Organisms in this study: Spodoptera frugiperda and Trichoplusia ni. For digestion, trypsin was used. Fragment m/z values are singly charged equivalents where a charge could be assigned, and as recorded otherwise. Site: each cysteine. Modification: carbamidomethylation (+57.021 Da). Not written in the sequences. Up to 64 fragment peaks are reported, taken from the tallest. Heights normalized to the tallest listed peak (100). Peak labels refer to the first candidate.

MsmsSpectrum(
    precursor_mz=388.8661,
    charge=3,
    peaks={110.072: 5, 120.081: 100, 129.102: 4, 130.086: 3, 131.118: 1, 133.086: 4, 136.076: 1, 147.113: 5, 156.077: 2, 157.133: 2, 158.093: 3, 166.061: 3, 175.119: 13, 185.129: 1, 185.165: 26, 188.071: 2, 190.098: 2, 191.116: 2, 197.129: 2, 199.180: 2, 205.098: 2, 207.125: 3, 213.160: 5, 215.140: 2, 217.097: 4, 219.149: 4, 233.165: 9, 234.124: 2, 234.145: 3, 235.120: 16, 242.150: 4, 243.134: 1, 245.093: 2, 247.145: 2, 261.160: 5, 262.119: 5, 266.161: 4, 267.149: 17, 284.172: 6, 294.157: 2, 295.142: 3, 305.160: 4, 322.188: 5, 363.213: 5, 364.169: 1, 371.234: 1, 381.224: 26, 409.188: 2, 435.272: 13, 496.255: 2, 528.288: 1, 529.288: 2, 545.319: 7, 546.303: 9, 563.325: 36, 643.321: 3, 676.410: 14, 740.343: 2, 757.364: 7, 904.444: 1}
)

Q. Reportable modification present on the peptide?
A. No, nothing to report.

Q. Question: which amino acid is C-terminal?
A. K = lysine.

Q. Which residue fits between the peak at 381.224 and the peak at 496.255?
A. That is a gap of 115.031, so it matches aspartate (D) (residue mass 115.027).

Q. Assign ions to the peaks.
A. y1 = 147.11, y2 = 284.17, y3 = 381.22, y3^2 = 191.12, y4 = 496.26, y5 = 643.32, y6 = 757.36, b2 = 261.16, y1-H2O = 129.10, y1-NH3 = 130.09, y2-H2O = 266.16, y3-H2O = 363.21, y6-NH3 = 740.34, a2 = 233.17, int(PH-CO) = 207.13, int(FN-CO) = 234.12, int(PH) = 235.12, int(FN) = 262.12, int(FF-CO) = 267.15, int(FF) = 295.14, int(FFN) = 409.19, imm(H) = 110.07, imm(F) = 120.08

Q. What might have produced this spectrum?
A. IFFNFDPHK [0.99]